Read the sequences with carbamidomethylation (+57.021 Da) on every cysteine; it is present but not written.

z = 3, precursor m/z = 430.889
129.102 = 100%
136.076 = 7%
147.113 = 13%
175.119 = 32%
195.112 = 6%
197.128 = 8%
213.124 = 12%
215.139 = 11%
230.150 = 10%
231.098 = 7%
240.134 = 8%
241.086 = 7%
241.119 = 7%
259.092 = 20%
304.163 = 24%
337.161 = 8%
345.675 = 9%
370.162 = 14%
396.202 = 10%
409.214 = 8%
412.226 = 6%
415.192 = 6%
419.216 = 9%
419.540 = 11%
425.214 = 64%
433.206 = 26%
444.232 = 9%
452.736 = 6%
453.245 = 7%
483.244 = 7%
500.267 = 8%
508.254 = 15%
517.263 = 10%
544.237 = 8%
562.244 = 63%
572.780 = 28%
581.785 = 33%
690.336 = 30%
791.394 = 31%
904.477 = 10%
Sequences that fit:
  KEEITKEEER: 99%
Molecular formula: C53H91N15O22
Calculated monoisotopic mass: 1289.6463 Da
Intensity explained: 74%
Bond coverage: 9 of 9
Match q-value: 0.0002
Protein match: RNA-binding protein 26 (RBM26, Q5T8P6)
Location: 107-116
Organism: Homo sapiens
Measured neutral mass: 1289.645 Da
Marked peaks: [(425.214, "parent-NH3+++"), (562.244, "y4+"), (581.785, "y9++"), (175.119, "y1+"), (791.394, "y6+"), (690.336, "y5+"), (572.780, "y9-H2O++"), (433.206, "y3+"), (304.163, "y2+"), (259.092, "EE internal"), (508.254, "y8-H2O++"), (370.162, "b3-NH3+"), (215.139, "IT internal"), (230.150, "a2+"), (517.263, "y8++"), (904.477, "y7+"), (396.202, "y6++"), (345.675, "y5++"), (444.232, "y7-NH3++"), (197.128, "IT-H2O internal"), (240.134, "b2-H2O+"), (544.237, "y4-H2O+"), (500.267, "b4+"), (337.161, "y5-NH3++"), (241.119, "b2-NH3+"), (231.098, "EE-CO internal"), (483.244, "b4-NH3+"), (415.192, "y3-H2O+"), (452.736, "y7++")]

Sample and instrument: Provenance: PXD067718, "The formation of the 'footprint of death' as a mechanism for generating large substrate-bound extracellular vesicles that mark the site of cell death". Species of origin: Homo sapiens. Protein cleavage by trypsin. Tandem mass spectra were obtained on Orbitrap Eclipse by means of HCD fragmentation.